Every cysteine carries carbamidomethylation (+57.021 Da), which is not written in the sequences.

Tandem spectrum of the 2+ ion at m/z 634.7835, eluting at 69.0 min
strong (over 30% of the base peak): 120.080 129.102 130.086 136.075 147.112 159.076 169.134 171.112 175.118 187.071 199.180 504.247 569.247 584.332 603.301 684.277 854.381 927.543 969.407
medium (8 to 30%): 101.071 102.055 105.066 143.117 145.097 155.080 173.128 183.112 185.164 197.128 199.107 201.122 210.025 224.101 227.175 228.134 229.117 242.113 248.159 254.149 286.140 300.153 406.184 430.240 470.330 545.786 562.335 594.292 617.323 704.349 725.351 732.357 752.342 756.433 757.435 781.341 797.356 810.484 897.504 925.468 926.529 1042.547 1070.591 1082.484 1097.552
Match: DALDGLDYACR (very strong, 99%)
Molecular formula: C52H81N15O20S
Calculated monoisotopic mass: 1267.5503 Da
Mass error: +1.7 ppm
Explained intensity: 35%
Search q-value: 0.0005
Protein: Uncharacterized protein (AXG93_2294s1090, A0A176WFB3)
Protein positions: 191-201
Fragment assignments: {"175.118": "y1", "406.184": "y3", "569.247": "y4", "684.277": "y5", "797.356": "y6", "854.381": "y7", "969.407": "y8", "1082.484": "y9", "187.071": "b2", "300.153": "b3", "159.076": "a2", "286.140": "internal LDG", "136.075": "Imm-Y"}

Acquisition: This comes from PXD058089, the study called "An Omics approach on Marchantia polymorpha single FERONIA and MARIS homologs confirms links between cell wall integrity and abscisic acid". In terms of species, the sample is from Marchantia polymorpha. Sample details: run type: fraction series; material: thallus with rhizoids; pooled conditions: Tak-1, Tak-2, Mpfer-1, Mpmri-1; extract: strong cation exchange fractionation; fraction: SCX fraction 5. Proteins were proteolysed with trypsin. The peptide ions were fragmented by HCD; the mass spectrometer was Q Exactive Plus.